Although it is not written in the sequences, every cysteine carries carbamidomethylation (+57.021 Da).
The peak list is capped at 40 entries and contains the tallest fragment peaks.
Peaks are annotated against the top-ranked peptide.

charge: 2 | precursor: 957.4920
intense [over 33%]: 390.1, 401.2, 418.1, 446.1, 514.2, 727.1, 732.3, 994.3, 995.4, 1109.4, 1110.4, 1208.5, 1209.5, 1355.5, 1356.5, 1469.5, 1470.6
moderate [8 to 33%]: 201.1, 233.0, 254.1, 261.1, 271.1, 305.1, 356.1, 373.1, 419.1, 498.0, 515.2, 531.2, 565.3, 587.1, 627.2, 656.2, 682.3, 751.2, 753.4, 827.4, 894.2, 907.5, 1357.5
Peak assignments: [(233.0, "a2"), (261.1, "b2"), (373.1, "y3-NH3"), (390.1, "y3"), (418.1, "a5"), (446.1, "b5"), (498.0, "y9^2"), (531.2, "a6"), (751.2, "y6"), (827.4, "y16^2"), (994.3, "y9"), (995.4, "y9 13C"), (1109.4, "y10"), (1208.5, "y11"), (1209.5, "y11 13C"), (1355.5, "y12"), (1356.5, "y12 13C")]
Leading candidate: FLGGALFVDAATVFDSQR
Confidence: 90%
Modifications: none
Molecular formula: C88H132N22O26
Calculated monoisotopic mass: 1912.9683 Da
Mass error: +0.6 ppm
Bond coverage: 8 of 17
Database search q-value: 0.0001
Precursor neutral mass: 1912.969 Da
Stretches of unproven order: F1-L2, G3-A5, A10-T12, V13-D15, S16-R18

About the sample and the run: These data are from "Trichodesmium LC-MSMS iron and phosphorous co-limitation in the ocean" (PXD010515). This sample is of Trichodesmium erythraeum IMS101 origin. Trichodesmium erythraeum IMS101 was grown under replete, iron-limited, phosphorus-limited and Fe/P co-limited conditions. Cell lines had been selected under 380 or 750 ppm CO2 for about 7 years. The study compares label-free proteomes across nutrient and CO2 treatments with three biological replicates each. Recorded for this sample: strain: IMS101. The proteins had been digested by trypsin. Tandem mass spectra were obtained on Orbitrap Fusion. Low-resolution MS/MS; allow 0.5 m/z on fragment masses.